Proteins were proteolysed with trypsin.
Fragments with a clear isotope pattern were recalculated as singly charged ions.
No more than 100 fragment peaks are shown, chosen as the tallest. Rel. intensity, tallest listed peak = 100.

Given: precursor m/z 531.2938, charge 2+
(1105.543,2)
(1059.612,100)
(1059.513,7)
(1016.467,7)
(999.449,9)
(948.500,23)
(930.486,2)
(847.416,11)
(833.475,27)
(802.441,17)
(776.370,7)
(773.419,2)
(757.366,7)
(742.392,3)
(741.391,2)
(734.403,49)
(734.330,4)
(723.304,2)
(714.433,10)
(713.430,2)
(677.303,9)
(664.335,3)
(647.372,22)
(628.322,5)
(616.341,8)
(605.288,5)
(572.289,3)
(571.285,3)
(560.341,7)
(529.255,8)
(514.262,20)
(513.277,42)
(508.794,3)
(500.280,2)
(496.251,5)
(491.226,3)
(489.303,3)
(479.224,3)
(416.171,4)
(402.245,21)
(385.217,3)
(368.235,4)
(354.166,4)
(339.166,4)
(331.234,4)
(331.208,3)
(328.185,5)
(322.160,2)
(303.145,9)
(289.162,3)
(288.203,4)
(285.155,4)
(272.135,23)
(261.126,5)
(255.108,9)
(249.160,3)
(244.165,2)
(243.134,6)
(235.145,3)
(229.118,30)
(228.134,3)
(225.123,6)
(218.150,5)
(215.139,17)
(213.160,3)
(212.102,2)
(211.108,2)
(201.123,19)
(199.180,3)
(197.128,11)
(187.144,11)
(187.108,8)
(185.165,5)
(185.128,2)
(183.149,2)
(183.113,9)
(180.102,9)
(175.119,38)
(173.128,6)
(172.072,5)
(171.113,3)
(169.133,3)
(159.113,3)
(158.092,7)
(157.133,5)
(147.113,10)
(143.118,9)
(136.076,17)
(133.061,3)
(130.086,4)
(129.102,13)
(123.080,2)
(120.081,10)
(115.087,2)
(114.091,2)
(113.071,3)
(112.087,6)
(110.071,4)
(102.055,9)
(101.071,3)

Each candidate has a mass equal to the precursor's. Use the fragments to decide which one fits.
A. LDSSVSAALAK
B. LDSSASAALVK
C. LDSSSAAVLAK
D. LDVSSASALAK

LDVSSASALAK, labeled D. The b and y ions that match come to 7 for A, 4 for B, 6 for C and 11 for D.

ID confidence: 99%
Annotated peaks: 129.10 (y1-H2O) | 130.09 (y1-NH3) | 147.11 (y1) | 201.12 (a2) | 211.11 (b2-H2O) | 218.15 (y2) | 229.12 (b2) | 328.19 (b3) | 331.23 (y3) | 489.30 (y5) | 560.34 (y6) | 647.37 (y7) | 734.40 (y8) | 833.48 (y9) | 930.49 (y10-H2O) | 948.50 (y10)